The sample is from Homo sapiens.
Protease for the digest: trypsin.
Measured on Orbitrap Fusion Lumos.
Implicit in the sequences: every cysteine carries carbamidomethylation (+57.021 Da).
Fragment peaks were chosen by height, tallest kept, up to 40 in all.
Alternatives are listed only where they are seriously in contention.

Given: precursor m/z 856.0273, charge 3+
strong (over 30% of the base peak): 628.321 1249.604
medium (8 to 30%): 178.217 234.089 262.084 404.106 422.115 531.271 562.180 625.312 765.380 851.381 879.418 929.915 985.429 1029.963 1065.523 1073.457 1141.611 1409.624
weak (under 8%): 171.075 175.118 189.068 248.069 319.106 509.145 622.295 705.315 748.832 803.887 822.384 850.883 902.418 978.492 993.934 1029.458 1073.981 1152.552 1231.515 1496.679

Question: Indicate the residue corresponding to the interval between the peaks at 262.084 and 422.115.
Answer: gap=160.031; residue=cysteine (C) with carbamidomethylation; residue mass=160.031

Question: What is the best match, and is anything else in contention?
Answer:
1. CTCSAQGTGFSCPSSVGGHPPQMR | almost certain, 99%

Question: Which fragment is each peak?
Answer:
y1	175.118
y4	531.271
y5	628.321
y6	765.380
y8	879.418
y9	978.492
y10	1065.523
y11	1152.552
y12	1249.604
y12²⁺	625.312
y13	1409.624
y13²⁺	705.315
y14	1496.679
y14²⁺	748.832
y15²⁺	822.384
y16²⁺	850.883
y18²⁺	929.915
y19²⁺	993.934
y20²⁺	1029.458
b2	262.084
b3	422.115
b4	509.145
y19-NH3²⁺	985.429
b3-H2O	404.106
b5-H2O	562.180
a2	234.089
CS internal	248.069
CSA internal	319.106
y16²⁺+i	851.381
y20²⁺+i	1029.963